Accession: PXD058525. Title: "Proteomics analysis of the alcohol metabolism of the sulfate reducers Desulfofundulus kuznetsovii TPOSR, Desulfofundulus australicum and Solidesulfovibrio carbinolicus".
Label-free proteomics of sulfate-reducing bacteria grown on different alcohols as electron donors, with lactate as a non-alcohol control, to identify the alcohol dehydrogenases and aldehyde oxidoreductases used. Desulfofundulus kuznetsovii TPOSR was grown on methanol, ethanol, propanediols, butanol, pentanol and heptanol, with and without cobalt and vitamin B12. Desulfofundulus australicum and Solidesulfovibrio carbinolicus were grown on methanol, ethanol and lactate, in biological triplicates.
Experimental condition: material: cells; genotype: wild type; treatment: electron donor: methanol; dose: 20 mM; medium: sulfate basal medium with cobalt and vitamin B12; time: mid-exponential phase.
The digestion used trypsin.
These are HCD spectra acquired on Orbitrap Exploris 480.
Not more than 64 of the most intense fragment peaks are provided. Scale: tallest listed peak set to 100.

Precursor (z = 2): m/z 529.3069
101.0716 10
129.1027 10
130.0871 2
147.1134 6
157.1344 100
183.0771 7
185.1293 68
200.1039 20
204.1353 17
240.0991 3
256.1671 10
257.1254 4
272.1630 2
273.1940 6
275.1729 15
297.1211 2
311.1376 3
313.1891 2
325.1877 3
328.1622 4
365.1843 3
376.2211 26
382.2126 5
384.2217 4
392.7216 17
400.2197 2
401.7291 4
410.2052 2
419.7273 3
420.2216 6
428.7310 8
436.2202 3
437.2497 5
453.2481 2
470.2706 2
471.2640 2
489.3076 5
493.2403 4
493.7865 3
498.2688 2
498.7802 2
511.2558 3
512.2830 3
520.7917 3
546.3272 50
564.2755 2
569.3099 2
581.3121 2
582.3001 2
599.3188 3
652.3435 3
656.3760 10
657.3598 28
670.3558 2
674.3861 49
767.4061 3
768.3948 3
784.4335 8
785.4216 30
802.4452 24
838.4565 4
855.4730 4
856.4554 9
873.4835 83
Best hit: ALAQQGLTAGK, probability 99%
PTMs: none
Elemental formula: C45H80N14O15
Monoisotopic mass: 1056.5928 Da
Precursor error: +6.1 ppm
Backbone bonds with an ion: 10 of 10
Residues the ladder does not order: none
Peak identities:
101.0716 10 Q immonium
129.1027 10 y1-H2O
130.0871 2 y1-NH3
147.1134 6 y1
157.1344 100 a2
183.0771 7 ?
185.1293 68 b2
200.1039 20 internal AQ
204.1353 17 y2
240.0991 3 ?
256.1671 10 b3
257.1254 4 internal QQ
272.1630 2 internal GLT
273.1940 6 ?
275.1729 15 y3
297.1211 2 ?
311.1376 3 ?
313.1891 2 internal LAQ
325.1877 3 ?
328.1622 4 internal AQQ
365.1843 3 ?
376.2211 26 y4
382.2126 5 ?
384.2217 4 b4
392.7216 17 y8-H2O++
400.2197 2 internal QGLT
401.7291 4 y8++
410.2052 2 ?
419.7273 3 ?
420.2216 6 ?
428.7310 8 y9-NH3++
436.2202 3 ?
437.2497 5 y9++
453.2481 2 ?
470.2706 2 ?
471.2640 2 ?
489.3076 5 y5
493.2403 4 ?
493.7865 3 y10++
498.2688 2 ?
498.7802 2 ?
511.2558 3 ?
512.2830 3 b5
520.7917 3 precursor-NH3++
546.3272 50 y6
564.2755 2 ?
569.3099 2 b6
581.3121 2 ?
582.3001 2 ?
599.3188 3 ?
652.3435 3 ?
656.3760 10 y7-H2O
657.3598 28 y7-NH3
670.3558 2 ?
674.3861 49 y7
767.4061 3 ?
768.3948 3 ?
784.4335 8 y8-H2O
785.4216 30 y8-NH3
802.4452 24 y8
838.4565 4 ?
855.4730 4 y9-H2O
856.4554 9 y9-NH3
873.4835 83 y9